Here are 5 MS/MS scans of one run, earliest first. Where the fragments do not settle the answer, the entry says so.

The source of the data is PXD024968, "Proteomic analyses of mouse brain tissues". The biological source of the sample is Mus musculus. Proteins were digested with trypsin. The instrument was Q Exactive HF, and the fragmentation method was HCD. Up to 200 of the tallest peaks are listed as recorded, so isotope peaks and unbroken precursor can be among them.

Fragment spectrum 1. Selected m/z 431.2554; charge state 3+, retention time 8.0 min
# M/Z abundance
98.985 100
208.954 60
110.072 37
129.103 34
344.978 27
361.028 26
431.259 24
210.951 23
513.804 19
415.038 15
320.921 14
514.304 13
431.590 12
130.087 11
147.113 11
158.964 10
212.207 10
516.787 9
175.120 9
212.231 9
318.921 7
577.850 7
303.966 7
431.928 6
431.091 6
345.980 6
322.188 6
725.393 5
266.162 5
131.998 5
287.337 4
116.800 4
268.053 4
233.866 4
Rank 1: unknown

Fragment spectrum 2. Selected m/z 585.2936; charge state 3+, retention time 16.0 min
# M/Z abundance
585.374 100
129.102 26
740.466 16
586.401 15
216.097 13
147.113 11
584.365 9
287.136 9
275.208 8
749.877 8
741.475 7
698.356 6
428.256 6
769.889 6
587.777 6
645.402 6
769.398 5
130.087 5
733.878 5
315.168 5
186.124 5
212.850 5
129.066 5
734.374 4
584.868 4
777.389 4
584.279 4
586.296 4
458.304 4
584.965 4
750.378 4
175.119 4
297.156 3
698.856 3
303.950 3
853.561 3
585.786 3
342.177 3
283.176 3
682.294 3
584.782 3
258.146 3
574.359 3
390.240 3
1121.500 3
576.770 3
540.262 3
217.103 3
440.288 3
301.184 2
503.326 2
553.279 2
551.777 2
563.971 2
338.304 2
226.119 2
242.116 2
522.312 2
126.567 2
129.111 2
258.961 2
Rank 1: unknown

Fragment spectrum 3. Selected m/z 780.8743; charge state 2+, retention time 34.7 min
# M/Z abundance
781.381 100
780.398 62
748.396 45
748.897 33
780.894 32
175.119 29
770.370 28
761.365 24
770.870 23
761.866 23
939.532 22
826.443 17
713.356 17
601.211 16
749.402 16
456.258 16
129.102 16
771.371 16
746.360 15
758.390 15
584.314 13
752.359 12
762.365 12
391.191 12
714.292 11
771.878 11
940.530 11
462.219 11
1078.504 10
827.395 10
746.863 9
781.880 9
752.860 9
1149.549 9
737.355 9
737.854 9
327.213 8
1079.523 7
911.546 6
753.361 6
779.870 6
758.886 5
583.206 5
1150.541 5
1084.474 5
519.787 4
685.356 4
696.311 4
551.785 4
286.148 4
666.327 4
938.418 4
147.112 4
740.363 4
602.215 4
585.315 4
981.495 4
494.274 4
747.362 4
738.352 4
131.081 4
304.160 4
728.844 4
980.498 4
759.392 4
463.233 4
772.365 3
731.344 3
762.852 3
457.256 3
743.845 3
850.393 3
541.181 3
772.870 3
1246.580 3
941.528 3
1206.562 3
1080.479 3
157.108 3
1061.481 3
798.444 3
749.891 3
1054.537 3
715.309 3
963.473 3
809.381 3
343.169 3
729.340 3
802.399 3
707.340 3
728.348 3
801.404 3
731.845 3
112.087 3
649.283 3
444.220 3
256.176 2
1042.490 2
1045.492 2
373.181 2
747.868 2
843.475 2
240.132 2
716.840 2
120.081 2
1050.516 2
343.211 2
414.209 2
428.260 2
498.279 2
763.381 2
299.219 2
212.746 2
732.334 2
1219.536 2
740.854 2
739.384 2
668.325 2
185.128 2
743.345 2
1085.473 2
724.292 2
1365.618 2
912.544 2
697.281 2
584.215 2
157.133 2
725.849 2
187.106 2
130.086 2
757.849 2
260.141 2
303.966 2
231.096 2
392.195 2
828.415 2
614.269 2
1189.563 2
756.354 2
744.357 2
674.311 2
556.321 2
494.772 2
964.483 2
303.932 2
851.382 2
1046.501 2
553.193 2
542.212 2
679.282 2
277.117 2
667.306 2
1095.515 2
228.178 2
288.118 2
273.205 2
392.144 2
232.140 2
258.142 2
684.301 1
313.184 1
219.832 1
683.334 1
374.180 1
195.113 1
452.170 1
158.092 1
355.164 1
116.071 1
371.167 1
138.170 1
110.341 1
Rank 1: unidentified

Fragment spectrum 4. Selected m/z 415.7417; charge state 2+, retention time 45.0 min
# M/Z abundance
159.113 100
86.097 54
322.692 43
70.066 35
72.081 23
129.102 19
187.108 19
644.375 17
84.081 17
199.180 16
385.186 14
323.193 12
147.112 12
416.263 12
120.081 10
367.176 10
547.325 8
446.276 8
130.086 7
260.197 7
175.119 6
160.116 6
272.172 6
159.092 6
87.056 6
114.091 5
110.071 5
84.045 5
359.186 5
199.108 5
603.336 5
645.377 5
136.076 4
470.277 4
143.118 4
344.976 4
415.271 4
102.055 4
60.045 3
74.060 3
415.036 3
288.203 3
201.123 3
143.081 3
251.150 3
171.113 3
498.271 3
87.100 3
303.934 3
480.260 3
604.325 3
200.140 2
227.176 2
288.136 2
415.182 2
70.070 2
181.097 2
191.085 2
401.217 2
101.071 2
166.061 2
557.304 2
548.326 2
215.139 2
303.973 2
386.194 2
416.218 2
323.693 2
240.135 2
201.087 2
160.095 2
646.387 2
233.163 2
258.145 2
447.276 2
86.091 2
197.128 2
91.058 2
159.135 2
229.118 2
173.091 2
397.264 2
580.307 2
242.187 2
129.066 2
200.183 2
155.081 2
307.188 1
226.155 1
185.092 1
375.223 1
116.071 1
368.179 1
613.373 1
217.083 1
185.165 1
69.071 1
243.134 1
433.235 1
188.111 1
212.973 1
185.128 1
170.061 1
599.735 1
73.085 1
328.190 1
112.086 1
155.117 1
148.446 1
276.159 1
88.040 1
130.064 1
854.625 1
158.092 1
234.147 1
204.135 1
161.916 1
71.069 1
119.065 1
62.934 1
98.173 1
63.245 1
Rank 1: SVPTWLK
Posterior probability: 0.75
Matched peaks: 60.045 (a(1)), 70.066 (imm P), 71.069 (imm P isotope), 72.081 (imm V), 73.085 (imm V isotope), 74.060 (imm T), 84.081 (imm K-NH3), 86.097 (imm L/I), 87.100 (imm L/I isotope), 129.102 (y(1)-H2O), 130.086 (y(1)-NH3), 147.112 (y(1)), 159.092 (imm W), 159.113 (a(2)), 160.116 (a(2) isotope), 171.113 (internal-PT-CO), 181.097 (internal-PT-H2O), 187.108 (b(2)), 188.111 (b(2) isotope), 197.128 (internal-VP), 199.108 (internal-PT), 242.187 (y(2)-H2O), 260.197 (y(2)), 288.136 (internal-TW), 322.692 (y(5)(2+)), 323.193 (y(5)(2+) isotope), 323.693 (y(5)(2+) 2nd isotope), 367.176 (internal-PTW-H2O), 368.179 (internal-PTW-H2O isotope), 385.186 (internal-PTW), 401.217 (internal-TWL), 446.276 (y(3)), 447.276 (y(3) isotope), 498.271 (internal-PTWL), 547.325 (y(4)), 548.326 (y(4) isotope), 644.375 (y(5)), 645.377 (y(5) isotope)

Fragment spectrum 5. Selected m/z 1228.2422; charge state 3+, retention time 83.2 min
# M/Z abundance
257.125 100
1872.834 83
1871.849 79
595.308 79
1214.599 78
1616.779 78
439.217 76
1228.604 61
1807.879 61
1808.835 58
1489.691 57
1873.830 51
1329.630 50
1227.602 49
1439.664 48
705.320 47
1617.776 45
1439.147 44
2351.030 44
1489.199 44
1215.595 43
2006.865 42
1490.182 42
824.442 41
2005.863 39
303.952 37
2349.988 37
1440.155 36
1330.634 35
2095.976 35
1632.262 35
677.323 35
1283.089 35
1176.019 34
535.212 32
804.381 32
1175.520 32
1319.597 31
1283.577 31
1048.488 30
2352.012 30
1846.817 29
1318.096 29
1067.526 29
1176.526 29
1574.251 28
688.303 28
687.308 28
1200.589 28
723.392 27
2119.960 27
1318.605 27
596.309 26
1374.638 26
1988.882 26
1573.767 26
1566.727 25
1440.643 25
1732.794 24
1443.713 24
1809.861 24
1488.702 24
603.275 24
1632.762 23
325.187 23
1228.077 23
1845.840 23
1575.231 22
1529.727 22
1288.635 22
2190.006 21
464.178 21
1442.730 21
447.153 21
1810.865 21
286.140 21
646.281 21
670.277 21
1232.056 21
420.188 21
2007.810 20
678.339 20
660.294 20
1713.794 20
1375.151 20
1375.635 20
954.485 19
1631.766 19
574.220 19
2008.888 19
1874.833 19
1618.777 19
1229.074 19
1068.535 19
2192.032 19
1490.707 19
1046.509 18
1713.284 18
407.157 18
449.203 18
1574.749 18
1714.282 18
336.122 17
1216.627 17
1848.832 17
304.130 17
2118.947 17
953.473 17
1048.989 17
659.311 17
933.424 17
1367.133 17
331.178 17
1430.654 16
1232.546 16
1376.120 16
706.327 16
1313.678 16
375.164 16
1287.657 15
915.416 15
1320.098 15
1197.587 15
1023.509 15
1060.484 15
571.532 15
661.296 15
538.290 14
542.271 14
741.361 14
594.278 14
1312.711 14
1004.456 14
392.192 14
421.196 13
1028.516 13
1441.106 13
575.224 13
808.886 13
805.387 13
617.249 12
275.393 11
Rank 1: no confident match
Some peaks fit a peptide that may have been co-isolated: AGQYDGLVELATIC(cam)ALC(cam)NDSSLDFNETKGVYEK, 3+, precursor 1227.57. Ions: 257.125 (b(3)), 420.188 (b(4)), 439.217 (y(3)), 535.212 (b(5)), 538.290 (y(4)), 595.308 (y(5)), 705.320 (b(7)), 1046.509 (b(10)), 1214.599 (y(10)), 1329.630 (y(11)), 1616.779 (y(14)), 1845.840 (y(16)), 2190.006 (y(19))